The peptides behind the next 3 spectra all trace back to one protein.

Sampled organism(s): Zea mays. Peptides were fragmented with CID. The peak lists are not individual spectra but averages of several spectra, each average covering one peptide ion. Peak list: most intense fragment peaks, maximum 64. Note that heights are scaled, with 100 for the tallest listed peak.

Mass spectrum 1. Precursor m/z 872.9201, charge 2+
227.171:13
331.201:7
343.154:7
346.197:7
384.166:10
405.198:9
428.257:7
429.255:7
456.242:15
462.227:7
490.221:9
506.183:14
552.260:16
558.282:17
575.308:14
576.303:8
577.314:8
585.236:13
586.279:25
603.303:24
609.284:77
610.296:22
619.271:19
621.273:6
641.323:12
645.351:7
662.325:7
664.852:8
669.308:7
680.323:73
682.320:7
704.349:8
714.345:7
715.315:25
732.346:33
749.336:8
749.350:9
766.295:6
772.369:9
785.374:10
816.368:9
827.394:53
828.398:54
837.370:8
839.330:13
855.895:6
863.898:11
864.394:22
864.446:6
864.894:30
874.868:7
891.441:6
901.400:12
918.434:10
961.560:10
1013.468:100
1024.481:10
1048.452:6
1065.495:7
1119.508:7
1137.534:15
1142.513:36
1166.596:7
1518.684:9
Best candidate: LLDNFEWFAGFTER
Chance of being right: 0.99
Peaks accounted for:
ion	m/z
y3	405.198
y4	552.260
y5	609.284
y6	680.323
y7	827.394
y8	1013.468
y9	1142.513
y12	1518.684
y13^2+	816.368
b2	227.171
b4	456.242
b5	603.303
b6	732.346
b7	918.434
b8	1065.495
y6-H2O	662.325
b5-NH3	586.279
b6-H2O	714.345
b6-NH3	715.315
b7-NH3	901.400
b8-NH3	1048.452
b9-NH3	1119.508
a5	575.308
a6	704.349
precursor-H2O^2+	863.898
precursor-NH3^2+	864.394
LDN internal	343.154
LDNF internal	490.221
DNFE internal	506.183
a5 isotope	576.303
y5 isotope	610.296
y7 isotope	828.398
precursor-NH3^2+ isotope	864.894

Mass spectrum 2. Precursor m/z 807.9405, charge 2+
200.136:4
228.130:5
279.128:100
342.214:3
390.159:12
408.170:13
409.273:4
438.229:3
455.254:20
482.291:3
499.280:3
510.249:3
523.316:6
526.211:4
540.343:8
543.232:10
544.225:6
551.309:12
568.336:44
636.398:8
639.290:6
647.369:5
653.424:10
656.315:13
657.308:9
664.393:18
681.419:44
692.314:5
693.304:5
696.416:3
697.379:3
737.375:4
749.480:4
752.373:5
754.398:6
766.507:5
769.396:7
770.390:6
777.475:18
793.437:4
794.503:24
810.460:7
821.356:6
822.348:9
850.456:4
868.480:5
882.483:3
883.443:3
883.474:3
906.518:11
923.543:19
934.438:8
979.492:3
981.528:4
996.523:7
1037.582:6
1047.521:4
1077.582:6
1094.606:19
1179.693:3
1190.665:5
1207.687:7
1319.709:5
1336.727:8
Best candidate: NLINLLLENGIEPY
Chance of being right: 0.99
Peaks accounted for:
ion	m/z
y2	279.128
y3	408.170
y6	692.314
y7	821.356
y8	934.438
y9	1047.521
b2	228.130
b4	455.254
b5	568.336
b6	681.419
b7	794.503
b8	923.543
b9	1037.582
b10	1094.606
b11	1207.687
b12	1336.727
y3-H2O	390.159
b4-NH3	438.229
b5-NH3	551.309
b6-NH3	664.393
b7-NH3	777.475
b8-NH3	906.518
b10-NH3	1077.582
b11-NH3	1190.665
b12-NH3	1319.709
a2	200.136
a5	540.343
a6	653.424
a7	766.507
a11	1179.693

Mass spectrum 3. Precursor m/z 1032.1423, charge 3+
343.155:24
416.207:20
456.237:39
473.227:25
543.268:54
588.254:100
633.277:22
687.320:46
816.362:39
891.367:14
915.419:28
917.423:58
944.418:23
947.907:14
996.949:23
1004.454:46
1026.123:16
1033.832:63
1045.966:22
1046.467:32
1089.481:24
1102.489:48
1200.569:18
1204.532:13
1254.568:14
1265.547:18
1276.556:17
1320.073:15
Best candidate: NIDISPNYSPVLNTDDAYASQEVN[+0.9840]GPDGK
Chance of being right: 0.99
Peaks accounted for:
ion	m/z
y4	416.207
y5	473.227
y6	588.254
y7	687.320
y8	816.362
y9	944.418
y11	1102.489
y12	1265.547
y12^2+	633.277
y17^2+	891.367
y18^2+	947.907
y20^2+	1045.966
y21^2+	1089.481
y24^2+	1276.556
y25^2+	1320.073
b3	343.155
b4	456.237
b5	543.268
b8	917.423
b9	1004.454
b11	1200.569
precursor-H2O^3+	1026.123
y20^2+ isotope	1046.467

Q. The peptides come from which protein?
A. 4-hydroxy-7-methoxy-3-oxo-3,4-dihydro-2H-1,4-benzoxazin-2-yl glucoside beta-D-glucosidase 1, chloroplastic (GLU1, P49235).

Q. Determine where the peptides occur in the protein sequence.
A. NLINLLLENGIEPY (178-191), NIDISPNYSPVLNTDDAYASQEVNGPDGK (394-422), LLDNFEWFAGFTER (513-526).

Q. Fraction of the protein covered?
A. Of 566 residues, they cover 57 (10%).